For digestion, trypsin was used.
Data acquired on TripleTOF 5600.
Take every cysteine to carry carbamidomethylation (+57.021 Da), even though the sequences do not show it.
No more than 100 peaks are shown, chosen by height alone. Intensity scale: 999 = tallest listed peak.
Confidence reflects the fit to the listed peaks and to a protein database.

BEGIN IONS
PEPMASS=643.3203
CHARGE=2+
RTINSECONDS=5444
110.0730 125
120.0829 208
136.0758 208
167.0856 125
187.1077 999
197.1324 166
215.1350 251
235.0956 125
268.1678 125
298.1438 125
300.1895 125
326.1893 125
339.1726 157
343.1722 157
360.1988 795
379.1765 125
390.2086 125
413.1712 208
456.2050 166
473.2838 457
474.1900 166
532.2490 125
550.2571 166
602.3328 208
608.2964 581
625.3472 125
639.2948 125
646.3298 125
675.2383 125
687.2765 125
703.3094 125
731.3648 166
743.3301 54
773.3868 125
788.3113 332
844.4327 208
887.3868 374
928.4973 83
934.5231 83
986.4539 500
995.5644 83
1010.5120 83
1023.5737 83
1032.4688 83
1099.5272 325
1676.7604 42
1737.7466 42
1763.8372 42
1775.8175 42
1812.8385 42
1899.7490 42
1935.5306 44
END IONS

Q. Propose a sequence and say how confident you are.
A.
#1 DM[Oxidation]PEADIVVLPA (98%)

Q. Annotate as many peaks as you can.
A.
187.11: y2
300.19: y3
675.24: b6
788.31: b7
887.39: b8
986.45: b9
1023.57: y10
1099.53: b10

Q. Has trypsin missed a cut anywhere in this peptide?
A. Count: 0.

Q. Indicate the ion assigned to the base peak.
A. That peak, m/z 187.1077, is y2: the last 2 residues (PA), charge 1+.